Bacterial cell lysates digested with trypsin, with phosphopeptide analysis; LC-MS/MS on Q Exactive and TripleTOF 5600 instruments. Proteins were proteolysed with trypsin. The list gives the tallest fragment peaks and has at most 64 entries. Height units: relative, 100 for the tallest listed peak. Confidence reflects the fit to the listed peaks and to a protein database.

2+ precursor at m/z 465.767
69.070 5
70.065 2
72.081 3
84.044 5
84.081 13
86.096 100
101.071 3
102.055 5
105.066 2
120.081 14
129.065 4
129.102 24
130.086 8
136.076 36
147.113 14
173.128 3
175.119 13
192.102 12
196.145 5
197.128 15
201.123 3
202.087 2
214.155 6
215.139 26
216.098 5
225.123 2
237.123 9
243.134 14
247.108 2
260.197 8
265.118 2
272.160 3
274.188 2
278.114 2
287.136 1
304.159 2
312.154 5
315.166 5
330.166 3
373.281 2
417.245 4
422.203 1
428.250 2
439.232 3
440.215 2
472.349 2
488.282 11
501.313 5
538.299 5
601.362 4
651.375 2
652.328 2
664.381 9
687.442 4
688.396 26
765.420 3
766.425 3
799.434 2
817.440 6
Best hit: IESLAIER [firm]
PTMs: none
Calculated monoisotopic mass: 929.5182 Da
Explained intensity: 49%
Bonds covered: 7 of 7
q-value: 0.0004
Source protein: Serine hydroxymethyltransferase (glyA, P56089)
Location: 71-78
Taxon: Helicobacter pylori
Precursor neutral mass: 929.519 Da
Ions assigned: 175.119 -> y1, 304.159 -> y2, 417.245 -> y3, 488.282 -> y4, 601.362 -> y5, 688.396 -> y6, 817.440 -> y7, 243.134 -> b2, 330.166 -> b3, 287.136 -> y2-17, 799.434 -> y7-18, 225.123 -> b2-18, 312.154 -> b3-18, 215.139 -> a2, 173.128 -> int(SL-28), 201.123 -> int(SL), 272.160 -> int(SLA), 84.044 -> imm(E-18), 86.096 -> imm(L/I), 102.055 -> imm(E)